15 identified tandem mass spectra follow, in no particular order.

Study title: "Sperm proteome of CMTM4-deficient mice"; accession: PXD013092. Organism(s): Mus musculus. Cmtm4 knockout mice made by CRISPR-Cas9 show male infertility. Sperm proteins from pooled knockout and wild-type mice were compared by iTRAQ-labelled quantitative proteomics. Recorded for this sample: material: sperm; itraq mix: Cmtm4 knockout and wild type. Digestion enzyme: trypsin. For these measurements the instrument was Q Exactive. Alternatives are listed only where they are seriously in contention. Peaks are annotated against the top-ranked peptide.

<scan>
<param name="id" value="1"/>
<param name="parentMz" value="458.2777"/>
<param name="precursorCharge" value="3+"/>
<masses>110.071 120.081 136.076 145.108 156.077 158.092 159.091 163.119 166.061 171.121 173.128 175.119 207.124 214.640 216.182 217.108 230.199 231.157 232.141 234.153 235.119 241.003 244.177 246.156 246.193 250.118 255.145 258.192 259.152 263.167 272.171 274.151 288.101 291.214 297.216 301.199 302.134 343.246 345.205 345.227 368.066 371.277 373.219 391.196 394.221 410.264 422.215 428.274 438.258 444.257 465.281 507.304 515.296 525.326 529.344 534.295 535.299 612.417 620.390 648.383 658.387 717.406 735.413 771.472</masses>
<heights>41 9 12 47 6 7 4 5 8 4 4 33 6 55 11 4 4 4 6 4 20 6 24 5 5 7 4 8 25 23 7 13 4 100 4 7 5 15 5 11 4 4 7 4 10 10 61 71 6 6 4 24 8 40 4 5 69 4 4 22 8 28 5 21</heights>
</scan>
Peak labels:
imm H	110.071
imm Y	136.076
cleaved tag	145.108
internal PH-CO	207.124
y2^2+	214.640
a1	231.157
internal PH	235.119
b1	259.152
y3^2+	263.167
y1	291.214
a2	394.221
y2-H2O	410.264
b2	422.215
y2	428.274
a3	507.304
y3	525.326
b3	535.299
a4	620.390
b4	648.383
b5-H2O	717.406
b5	735.413
Possible sequences: {"[iTRAQ4plex]-NYLLSLPHK[iTRAQ4plex]": 0.99}
Error: -0.4 ppm
Matched intensity: 68%
Measured neutral mass: 1371.811 Da

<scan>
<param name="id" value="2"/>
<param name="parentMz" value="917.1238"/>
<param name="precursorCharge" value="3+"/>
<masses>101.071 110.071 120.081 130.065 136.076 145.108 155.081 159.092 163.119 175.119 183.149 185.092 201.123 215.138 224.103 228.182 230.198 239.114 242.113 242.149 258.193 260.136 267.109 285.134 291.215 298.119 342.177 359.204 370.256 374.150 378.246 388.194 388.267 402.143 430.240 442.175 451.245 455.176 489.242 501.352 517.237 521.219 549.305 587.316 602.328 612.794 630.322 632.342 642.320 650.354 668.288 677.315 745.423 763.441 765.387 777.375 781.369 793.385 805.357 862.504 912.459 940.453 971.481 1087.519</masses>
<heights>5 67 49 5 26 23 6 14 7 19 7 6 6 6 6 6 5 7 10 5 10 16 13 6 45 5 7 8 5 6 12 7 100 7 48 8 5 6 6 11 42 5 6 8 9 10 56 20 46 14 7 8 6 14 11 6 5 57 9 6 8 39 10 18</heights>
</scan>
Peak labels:
imm Q	101.071
imm H	110.071
imm F	120.081
imm Y	136.076
cleaved tag	145.108
internal PG	155.081
internal SP	185.092
internal LS	201.123
internal SPG-H2O	224.103
internal HE-CO	239.114
internal SPG	242.113
b1	260.136
internal HE	267.109
internal FH	285.134
y1	291.215
y2-H2O	370.256
b2	388.194
y2	388.267
internal PGSC[Carbamidomethyl]	402.143
internal C[Carbamidomethyl]FF	455.176
a3	489.242
y3	501.352
b3	517.237
a4	602.328
b8^2+	612.794
b4	630.322
b9^2+	677.315
a5	765.387
b11^2+	777.375
b5	793.385
a6	912.459
b6	940.453
b7	1087.519
Possible sequences: {"[iTRAQ4plex]-DQELYFFHELSPGSC[Carbamidomethyl]FFLPK[iTRAQ4plex]": 0.99}
Error: -0.2 ppm
Matched intensity: 67%
Measured neutral mass: 2748.350 Da

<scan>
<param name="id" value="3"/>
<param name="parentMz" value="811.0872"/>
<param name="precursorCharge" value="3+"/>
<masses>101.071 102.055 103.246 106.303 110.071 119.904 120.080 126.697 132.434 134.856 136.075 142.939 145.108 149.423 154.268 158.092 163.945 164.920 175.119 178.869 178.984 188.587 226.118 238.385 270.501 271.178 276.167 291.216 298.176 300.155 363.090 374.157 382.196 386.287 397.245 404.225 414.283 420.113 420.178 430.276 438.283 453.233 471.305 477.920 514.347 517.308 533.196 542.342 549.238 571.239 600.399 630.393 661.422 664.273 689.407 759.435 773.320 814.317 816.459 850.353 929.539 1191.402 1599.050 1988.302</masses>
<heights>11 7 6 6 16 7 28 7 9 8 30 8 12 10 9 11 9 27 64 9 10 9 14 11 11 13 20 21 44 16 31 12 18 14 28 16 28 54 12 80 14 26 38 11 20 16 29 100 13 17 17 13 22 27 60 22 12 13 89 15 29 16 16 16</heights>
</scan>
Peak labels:
imm Q	101.071
imm E	102.055
imm F	120.080
cleaved tag	145.108
y1-NH3	158.092
y1	175.119
y2	276.167
internal EIG	300.155
a3	386.287
y3	404.225
b3	414.283
b4	471.305
a5	514.347
y4	517.308
b5	542.342
internal PTEQD	571.239
y5	630.393
b6	689.407
y6	759.435
y7	816.459
y8	929.539
Possible sequences: {"[iTRAQ4plex]-VGIGAFPTEQDNEIGELLQTR": 0.99}
Error: -4.7 ppm
Matched intensity: 45%
Measured neutral mass: 2430.240 Da

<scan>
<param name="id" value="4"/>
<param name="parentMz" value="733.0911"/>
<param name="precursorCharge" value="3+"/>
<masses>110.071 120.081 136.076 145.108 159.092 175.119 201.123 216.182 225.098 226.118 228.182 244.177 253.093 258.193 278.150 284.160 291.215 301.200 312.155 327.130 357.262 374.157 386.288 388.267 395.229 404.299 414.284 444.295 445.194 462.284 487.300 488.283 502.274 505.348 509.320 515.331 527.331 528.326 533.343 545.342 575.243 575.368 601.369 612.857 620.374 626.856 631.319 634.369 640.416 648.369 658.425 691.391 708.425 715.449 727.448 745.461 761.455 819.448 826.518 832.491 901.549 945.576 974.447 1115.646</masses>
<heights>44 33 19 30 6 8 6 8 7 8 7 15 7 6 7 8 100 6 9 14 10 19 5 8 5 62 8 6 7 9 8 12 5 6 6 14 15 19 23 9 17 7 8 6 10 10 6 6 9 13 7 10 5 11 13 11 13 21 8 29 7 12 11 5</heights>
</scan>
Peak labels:
imm H	110.071
cleaved tag	145.108
internal IS	201.123
a1	216.182
internal DH-CO	225.098
b1	244.177
internal DH	253.093
y1	291.215
b2	357.262
y2-H2O	386.288
y2	404.299
b3	444.295
y3-H2O	515.331
b4-H2O	527.331
y3	533.343
b4	545.342
b11^2+	626.856
b5-H2O	640.416
y4	648.369
b5	658.425
b6-H2O	727.448
b6	745.461
y5	761.455
b7-H2O	826.518
y6	832.491
b8	901.549
y7	945.576
b10	1115.646
Possible sequences: {"[iTRAQ4plex]-VISTLSVGVDHLALDEIK[iTRAQ4plex]": 0.99}
Error: -4.3 ppm
Matched intensity: 58%
Measured neutral mass: 2196.251 Da

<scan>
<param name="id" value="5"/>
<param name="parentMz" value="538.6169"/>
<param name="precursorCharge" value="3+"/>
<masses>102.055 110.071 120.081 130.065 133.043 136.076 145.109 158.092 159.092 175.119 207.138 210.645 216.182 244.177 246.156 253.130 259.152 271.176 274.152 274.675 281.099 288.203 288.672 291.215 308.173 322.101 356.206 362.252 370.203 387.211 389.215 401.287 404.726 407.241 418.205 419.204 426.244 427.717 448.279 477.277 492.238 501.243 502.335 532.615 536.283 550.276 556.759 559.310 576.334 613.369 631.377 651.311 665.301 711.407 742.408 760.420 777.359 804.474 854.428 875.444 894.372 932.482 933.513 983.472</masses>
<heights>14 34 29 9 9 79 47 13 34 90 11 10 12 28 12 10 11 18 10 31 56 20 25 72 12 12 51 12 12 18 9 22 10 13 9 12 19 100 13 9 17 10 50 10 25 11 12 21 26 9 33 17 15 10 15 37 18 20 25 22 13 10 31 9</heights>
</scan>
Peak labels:
imm E	102.055
imm F	120.081
imm Y	136.076
cleaved tag	145.109
y1-NH3	158.092
y1	175.119
y2-NH3	271.176
y2	288.203
b3^2+	288.672
b4^2+	370.203
y3	401.287
b5-NH3^2+	419.204
b5^2+	427.717
b2	448.279
b6^2+	492.238
y4	502.335
precursor-H2O^3+	532.615
b7^2+	556.759
b3-NH3	559.310
b3	576.334
y5-H2O	613.369
y5	631.377
y6-H2O	742.408
y6	760.420
b5	854.428
y7	875.444
b6	983.472
Possible sequences: {"[iTRAQ4plex]-RFQYDEETLLR": 0.99}
Error: -2.6 ppm
Matched intensity: 53%
Measured neutral mass: 1612.829 Da

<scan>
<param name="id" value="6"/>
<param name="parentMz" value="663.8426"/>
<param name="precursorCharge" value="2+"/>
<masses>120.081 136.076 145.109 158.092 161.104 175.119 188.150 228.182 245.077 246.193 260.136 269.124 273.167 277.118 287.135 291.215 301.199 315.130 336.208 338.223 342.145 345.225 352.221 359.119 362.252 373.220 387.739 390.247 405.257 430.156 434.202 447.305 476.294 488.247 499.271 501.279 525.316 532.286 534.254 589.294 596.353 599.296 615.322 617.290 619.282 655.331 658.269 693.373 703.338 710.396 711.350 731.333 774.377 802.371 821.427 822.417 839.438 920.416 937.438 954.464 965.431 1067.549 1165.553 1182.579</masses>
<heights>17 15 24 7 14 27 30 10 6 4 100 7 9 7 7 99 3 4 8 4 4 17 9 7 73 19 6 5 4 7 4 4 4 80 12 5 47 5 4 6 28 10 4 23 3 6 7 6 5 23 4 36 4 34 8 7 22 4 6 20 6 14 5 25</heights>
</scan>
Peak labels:
imm Y	136.076
cleaved tag	145.109
internal DE	245.077
b1	260.136
y1	291.215
internal ENA	315.130
a2	345.225
internal DEN	359.119
y2	362.252
b2	373.220
internal DENA	430.156
b3	488.247
y3	525.316
a4	589.294
y4	596.353
b4	617.290
precursor-NH3^2+	655.331
y5-NH3	693.373
a5	703.338
y5	710.396
b5	731.333
a6	774.377
b6	802.371
y6-H2O	821.427
y6-NH3	822.417
y6	839.438
y7-NH3	937.438
y7	954.464
b7	965.431
y8	1067.549
Possible sequences: {"[iTRAQ4plex]-DIDENAYAK[iTRAQ4plex]": 0.99}
Error: -0.0 ppm
Matched intensity: 73%
Measured neutral mass: 1325.671 Da

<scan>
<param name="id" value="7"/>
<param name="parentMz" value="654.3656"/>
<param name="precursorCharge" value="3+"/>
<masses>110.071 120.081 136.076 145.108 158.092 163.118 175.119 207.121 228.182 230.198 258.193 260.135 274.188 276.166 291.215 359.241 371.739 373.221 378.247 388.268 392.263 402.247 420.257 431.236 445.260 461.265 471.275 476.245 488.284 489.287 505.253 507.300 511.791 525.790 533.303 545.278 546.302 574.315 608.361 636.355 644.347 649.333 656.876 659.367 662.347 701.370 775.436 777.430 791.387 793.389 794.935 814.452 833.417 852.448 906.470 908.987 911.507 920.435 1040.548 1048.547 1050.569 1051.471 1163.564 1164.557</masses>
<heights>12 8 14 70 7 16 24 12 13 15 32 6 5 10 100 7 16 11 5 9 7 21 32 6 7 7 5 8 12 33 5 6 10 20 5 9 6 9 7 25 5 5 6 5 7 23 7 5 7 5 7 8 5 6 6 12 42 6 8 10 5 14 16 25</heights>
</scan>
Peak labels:
imm F	120.081
cleaved tag	145.108
y1-NH3	158.092
y1	175.119
a1	230.198
b1	258.193
b2	373.221
y4	431.236
b5^2+	461.265
b6^2+	525.790
y5	545.278
b7^2+	574.315
y6	644.347
b4	649.333
y11^2+	656.876
b9^2+	659.367
y7	701.370
y13^2+	794.935
y8	814.452
y14^2+	852.448
y9	911.507
y10	1040.548
b6	1050.569
Possible sequences: {"[iTRAQ4plex]-IDFEK[iTRAQ4plex]EPLGVNAQGR": 0.90}
Error: +6.5 ppm
Matched intensity: 39%
Measured neutral mass: 1960.075 Da

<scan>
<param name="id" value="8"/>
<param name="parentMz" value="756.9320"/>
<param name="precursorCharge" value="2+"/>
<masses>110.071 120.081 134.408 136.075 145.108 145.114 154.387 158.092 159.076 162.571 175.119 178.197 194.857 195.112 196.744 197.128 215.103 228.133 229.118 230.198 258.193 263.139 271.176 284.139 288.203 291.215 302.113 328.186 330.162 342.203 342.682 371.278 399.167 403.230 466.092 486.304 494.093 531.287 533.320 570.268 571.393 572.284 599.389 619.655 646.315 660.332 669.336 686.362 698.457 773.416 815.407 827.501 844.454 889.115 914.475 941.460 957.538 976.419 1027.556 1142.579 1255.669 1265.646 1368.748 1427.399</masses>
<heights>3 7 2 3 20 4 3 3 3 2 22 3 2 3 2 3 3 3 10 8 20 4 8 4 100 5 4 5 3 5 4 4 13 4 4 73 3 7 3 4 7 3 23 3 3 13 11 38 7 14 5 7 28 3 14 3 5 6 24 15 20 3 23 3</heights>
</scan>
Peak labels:
cleaved tag	145.108
y1-NH3	158.092
y1	175.119
internal LD	229.118
a1	230.198
b1	258.193
y2-NH3	271.176
internal PW	284.139
y2	288.203
internal WD	302.113
internal DLV	328.186
internal LDL	342.203
b2	371.278
internal PWD	399.167
y3	403.230
b3	486.304
a4	571.393
y4-NH3	572.284
b4	599.389
y5-NH3	669.336
y5	686.362
b5	698.457
y6	815.407
b6	827.501
y7	914.475
y8	1027.556
y9	1142.579
y10	1255.669
Possible sequences: {"[iTRAQ4plex]-LLDLVEPWDLR": 0.99}
Error: +1.6 ppm
Matched intensity: 71%
Measured neutral mass: 1511.849 Da

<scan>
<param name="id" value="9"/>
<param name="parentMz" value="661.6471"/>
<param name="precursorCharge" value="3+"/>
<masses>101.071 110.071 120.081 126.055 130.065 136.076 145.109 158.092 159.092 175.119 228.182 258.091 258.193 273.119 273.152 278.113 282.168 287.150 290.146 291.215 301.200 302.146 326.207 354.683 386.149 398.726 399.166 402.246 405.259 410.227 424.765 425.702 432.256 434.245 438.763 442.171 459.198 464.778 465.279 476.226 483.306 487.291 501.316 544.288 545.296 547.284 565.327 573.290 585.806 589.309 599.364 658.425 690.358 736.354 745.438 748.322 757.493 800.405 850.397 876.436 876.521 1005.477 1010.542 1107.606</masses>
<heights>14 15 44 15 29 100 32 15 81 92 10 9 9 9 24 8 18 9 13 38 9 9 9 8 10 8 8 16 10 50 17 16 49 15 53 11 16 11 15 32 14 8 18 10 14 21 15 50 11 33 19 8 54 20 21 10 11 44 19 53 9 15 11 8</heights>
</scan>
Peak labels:
imm Q	101.071
imm H	110.071
imm Y	136.076
cleaved tag	145.109
y1-NH3	158.092
imm W	159.092
y1	175.119
y2-NH3	273.119
internal YN	278.113
b1	282.168
b3^2+	287.150
y2	290.146
b2	410.227
b5^2+	425.702
y3-NH3	459.198
y3	476.226
a3	545.296
b3	573.290
y4	589.309
y5	690.358
b4	736.354
b5	850.397
y6	876.436
y7	1005.477
Possible sequences: {"[iTRAQ4plex]-HQYYNQEWTLWDR": 0.99}
Error: +0.1 ppm
Matched intensity: 53%
Measured neutral mass: 1981.919 Da

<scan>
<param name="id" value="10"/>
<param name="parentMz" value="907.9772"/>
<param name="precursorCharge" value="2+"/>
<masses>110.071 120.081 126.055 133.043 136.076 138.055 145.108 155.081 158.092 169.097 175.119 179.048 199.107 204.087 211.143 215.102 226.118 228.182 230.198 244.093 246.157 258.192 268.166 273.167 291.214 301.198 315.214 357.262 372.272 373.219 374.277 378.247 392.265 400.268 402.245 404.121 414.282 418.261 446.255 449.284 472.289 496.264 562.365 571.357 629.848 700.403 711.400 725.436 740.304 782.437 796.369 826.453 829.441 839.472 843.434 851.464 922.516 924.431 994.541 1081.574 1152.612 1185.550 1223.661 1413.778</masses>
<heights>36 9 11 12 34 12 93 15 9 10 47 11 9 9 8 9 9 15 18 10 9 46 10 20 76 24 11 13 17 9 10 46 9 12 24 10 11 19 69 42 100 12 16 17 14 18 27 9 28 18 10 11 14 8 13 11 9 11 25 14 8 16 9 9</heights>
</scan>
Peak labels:
imm Y	136.076
cleaved tag	145.108
a1	230.198
b1	258.192
y1	291.214
b2	357.262
y2	378.247
y3	449.284
b3	472.289
y4	562.365
b4	571.357
b5	700.403
y5	725.436
b6	829.441
y6	839.472
y7-CH4SO	922.516
Possible sequences: {"[iTRAQ4plex]-LVDVEEM[Oxidation]NYLASK[iTRAQ4plex]": 0.99}
Error: +1.3 ppm
Matched intensity: 43%
Measured neutral mass: 1813.940 Da

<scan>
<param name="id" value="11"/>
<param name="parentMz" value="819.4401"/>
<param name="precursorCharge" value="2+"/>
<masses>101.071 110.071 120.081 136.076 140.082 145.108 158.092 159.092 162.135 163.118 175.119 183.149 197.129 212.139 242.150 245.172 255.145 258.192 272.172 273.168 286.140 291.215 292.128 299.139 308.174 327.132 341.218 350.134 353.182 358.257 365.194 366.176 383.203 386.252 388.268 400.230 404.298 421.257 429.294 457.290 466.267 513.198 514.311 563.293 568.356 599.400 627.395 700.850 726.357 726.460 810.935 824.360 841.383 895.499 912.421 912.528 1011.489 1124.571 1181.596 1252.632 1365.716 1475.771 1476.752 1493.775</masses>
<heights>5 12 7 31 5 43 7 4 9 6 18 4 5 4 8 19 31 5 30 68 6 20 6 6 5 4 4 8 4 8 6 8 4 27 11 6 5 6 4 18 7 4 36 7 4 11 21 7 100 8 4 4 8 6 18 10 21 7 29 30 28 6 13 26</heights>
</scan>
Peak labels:
imm Q	101.071
imm Y	136.076
cleaved tag	145.108
y1-NH3	158.092
y1	175.119
internal LAG	242.150
a1	245.172
y2-NH3	255.145
y2	272.172
b1	273.168
internal VAD	286.140
internal YQ	292.128
internal YY-CO	299.139
internal YY	327.132
internal AGLV	341.218
internal ADY	350.134
a2	358.257
y3-NH3	383.203
b2	386.252
y3	400.230
a3	429.294
b3	457.290
internal ADYY	513.198
b4	514.311
y4	563.293
a5	599.400
b5	627.395
y5	726.357
b6	726.460
precursor-NH3^2+	810.935
y6-NH3	824.360
y6	841.383
b8-NH3	895.499
y7	912.421
b8	912.528
y8	1011.489
y9	1124.571
y10	1181.596
y11	1252.632
y12	1365.716
Possible sequences: {"[iTRAQ4plex]-QLAGLVADYYQPR": 0.99}
Error: -2.3 ppm
Matched intensity: 79%
Measured neutral mass: 1636.866 Da

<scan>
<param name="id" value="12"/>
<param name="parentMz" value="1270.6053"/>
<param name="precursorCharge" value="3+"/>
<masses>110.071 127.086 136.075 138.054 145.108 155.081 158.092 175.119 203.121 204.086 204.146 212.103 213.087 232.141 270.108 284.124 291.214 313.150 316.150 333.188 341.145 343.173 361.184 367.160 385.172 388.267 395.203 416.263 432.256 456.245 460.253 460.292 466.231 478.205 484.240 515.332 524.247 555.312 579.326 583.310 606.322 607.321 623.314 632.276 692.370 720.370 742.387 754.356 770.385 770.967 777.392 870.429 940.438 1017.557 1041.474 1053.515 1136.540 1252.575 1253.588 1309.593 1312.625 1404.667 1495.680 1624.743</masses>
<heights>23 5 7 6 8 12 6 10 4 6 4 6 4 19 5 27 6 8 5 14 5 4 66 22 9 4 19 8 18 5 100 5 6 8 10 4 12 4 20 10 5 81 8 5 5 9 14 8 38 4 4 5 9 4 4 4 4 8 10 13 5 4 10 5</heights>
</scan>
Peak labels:
imm H	110.071
internal PG-CO	127.086
imm Y	136.075
cleaved tag	145.108
internal PG	155.081
y1-NH3	158.092
y1	175.119
a1	204.146
internal PN	212.103
b1	232.141
internal PGE	284.124
internal PNT	313.150
a2	333.188
internal GPGE	341.145
b2-H2O	343.173
b2	361.184
internal PGET	385.172
y3	395.203
a3	432.256
b3	460.253
internal PGETV	484.240
y4	524.247
a4	579.326
internal PGETVV	583.310
b4	607.321
y5	623.314
a5	742.387
y6	754.356
b5	770.385
y7	940.438
y8	1041.474
b9-H2O	1136.540
y10	1252.575
y10 iso1	1253.588
y11	1309.593
y12	1495.680
Possible sequences: {"[iTRAQ4plex]-SEVFYPGETVVHGPGEATALEWGPNTWMVEYGR": 0.99}
Error: -0.3 ppm
Matched intensity: 80%
Measured neutral mass: 3808.794 Da

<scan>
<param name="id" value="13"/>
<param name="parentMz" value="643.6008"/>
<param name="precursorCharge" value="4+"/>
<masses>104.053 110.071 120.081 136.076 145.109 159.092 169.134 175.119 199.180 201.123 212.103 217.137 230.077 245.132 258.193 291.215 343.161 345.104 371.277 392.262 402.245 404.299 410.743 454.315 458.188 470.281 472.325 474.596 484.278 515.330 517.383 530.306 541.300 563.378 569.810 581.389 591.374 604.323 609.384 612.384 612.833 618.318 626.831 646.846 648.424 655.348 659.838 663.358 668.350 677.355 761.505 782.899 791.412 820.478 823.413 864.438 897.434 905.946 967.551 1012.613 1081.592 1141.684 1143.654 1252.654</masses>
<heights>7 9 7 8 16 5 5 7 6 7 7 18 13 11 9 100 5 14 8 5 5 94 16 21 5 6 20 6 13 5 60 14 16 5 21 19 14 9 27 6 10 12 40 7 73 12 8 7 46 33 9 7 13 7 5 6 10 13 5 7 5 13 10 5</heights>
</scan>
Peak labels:
imm M	104.053
imm H	110.071
imm F	120.081
cleaved tag	145.109
internal PN	212.103
internal IM-CO	217.137
internal DN	230.077
internal IM	245.132
b1	258.193
y1	291.215
internal LDN	343.161
internal DND	345.104
b2	371.277
y2	404.299
b6^2+	410.743
b3-H2O	454.315
internal LDND	458.188
b3	472.325
b7^2+	484.278
y3	517.383
b8^2+	541.300
b9^2+	569.810
a4	581.389
b4-H2O	591.374
b4	609.384
b10-NH3^2+	618.318
b10^2+	626.831
y4	648.424
b11-H2O^2+	668.350
b11^2+	677.355
y5	761.505
b13-NH3^2+	782.899
b13^2+	791.412
b6	820.478
b15-NH3^2+	897.434
b15^2+	905.946
b7	967.551
b8	1081.592
b10	1252.654
Possible sequences: {"[iTRAQ4plex]-IITHPNFNGNTLDNDIMLIK[iTRAQ4plex]": 0.99}
Error: -1.1 ppm
Matched intensity: 82%
Measured neutral mass: 2570.374 Da

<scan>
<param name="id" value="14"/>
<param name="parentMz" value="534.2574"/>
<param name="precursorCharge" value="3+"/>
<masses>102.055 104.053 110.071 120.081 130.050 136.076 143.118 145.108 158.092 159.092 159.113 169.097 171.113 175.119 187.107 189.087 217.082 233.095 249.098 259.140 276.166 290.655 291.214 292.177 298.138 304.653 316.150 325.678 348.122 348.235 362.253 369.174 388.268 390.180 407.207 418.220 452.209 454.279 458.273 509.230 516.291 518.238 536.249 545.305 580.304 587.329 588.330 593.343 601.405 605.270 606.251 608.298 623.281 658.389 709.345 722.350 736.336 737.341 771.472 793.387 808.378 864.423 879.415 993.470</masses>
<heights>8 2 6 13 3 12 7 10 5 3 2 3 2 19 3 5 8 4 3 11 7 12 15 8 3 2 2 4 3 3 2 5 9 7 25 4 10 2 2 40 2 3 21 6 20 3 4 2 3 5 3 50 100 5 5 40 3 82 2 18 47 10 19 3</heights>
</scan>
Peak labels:
imm E	102.055
imm M	104.053
imm F	120.081
internal AV-CO	143.118
cleaved tag	145.108
y1-NH3	158.092
internal VS-CO	159.113
internal VS-H2O	169.097
internal AV	171.113
y1	175.119
internal VS	187.107
internal SE-CO	189.087
internal SE	217.082
internal MT	233.095
y2-NH3	259.140
y2	276.166
b1	292.177
internal VSE-H2O	298.138
internal VSE	316.150
internal SEM	348.122
y3-NH3	390.180
y3	407.207
b2	452.209
b3	509.230
y4-H2O	518.238
y4	536.249
a4	580.304
y5-H2O	605.270
y5-NH3	606.251
b4	608.298
y5	623.281
a5	709.345
y6	722.350
b5	737.341
y7	793.387
b6	808.378
y8	864.423
b7	879.415
y9	993.470
Possible sequences: {"[iTRAQ4plex]-FC[Carbamidomethyl]GVEAAVSEMTR": 0.99}
Error: -0.2 ppm
Matched intensity: 84%
Measured neutral mass: 1599.750 Da

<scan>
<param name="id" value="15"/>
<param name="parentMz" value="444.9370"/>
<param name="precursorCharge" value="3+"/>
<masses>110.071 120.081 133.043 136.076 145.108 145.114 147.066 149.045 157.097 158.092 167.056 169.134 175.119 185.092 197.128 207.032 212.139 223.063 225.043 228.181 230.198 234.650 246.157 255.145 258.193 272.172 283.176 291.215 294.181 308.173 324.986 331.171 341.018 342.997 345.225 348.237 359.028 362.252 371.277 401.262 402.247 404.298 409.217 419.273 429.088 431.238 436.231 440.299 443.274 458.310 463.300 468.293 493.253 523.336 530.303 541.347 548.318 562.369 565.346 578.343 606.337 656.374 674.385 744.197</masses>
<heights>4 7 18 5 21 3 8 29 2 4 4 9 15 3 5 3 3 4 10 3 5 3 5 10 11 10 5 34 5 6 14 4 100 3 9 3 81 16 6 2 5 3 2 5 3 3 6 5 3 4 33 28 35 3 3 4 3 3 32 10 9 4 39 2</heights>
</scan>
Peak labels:
cleaved tag	145.108
a1	230.198
b1	258.193
y1	291.215
y2-NH3	345.225
y2	362.252
b2	371.277
b3-H2O	440.299
b3	458.310
y3	463.300
b4-H2O	541.347
y4	562.369
b5-H2O	656.374
b5	674.385
Possible sequences: {"[iTRAQ4plex]-LLSTDPVTAK[iTRAQ4plex]": 0.99}
Error: -0.9 ppm
Matched intensity: 26%
Measured neutral mass: 1331.789 Da